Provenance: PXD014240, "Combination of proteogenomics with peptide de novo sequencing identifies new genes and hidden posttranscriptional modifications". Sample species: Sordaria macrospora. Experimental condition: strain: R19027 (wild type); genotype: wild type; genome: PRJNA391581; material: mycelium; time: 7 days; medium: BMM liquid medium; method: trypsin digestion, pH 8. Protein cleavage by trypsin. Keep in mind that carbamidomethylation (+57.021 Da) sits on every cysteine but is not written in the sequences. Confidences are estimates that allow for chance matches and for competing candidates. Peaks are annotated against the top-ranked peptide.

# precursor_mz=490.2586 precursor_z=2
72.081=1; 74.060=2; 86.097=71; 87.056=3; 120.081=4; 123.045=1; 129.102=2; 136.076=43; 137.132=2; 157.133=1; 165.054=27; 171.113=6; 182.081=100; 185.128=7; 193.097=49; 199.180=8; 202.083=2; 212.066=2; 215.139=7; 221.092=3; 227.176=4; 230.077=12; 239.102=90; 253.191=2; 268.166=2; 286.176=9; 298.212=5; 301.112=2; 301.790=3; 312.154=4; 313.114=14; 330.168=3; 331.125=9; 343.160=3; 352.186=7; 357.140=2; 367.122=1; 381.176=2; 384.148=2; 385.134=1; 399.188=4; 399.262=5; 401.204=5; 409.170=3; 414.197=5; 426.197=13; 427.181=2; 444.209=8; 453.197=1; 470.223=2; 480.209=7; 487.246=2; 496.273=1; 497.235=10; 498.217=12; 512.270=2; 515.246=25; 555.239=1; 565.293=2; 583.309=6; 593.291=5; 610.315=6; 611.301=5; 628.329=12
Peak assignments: Imm-T (74.060); Imm-L/I (86.097); a1+ (87.056); Imm-Y (136.076); internal LA-CO (157.133); internal IG (171.113); y1+ (182.081); internal LA (185.128); internal LI-CO (199.180); a2+ (202.083); b2-H2O+ (212.066); internal TL (215.139); y2-H2O+ (221.092); internal LI (227.176); b2+ (230.077); y2+ (239.102); internal TLA-H2O (268.166); internal TLA (286.176); internal LAL (298.212); internal DTL-H2O (312.154); b3-H2O+ (313.114); internal DTL (330.168); b3+ (331.125); y3+ (352.186); internal TLAL (399.262); internal DTLA (401.204); b4-H2O+ (426.197); b4-NH3+ (427.181); b4+ (444.209); b5-H2O+ (497.235); b5-NH3+ (498.217); b5+ (515.246); b6-H2O+ (610.315); b6-NH3+ (611.301); b6+ (628.329)
Leading candidate: NDTLALIGY
Chance of being right: 0.99
Modifications: none | Formula: C44H70N10O15 | Error: +0.4 ppm | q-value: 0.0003 | From protein: Ketol-acid reductoisomerase, mitochondrial (SMACR_03111, A0A8S8ZUD5) | Location: 82-90 | Protein's organism: Sordaria macrospora | Order not fixed by the main ion series: N1-D2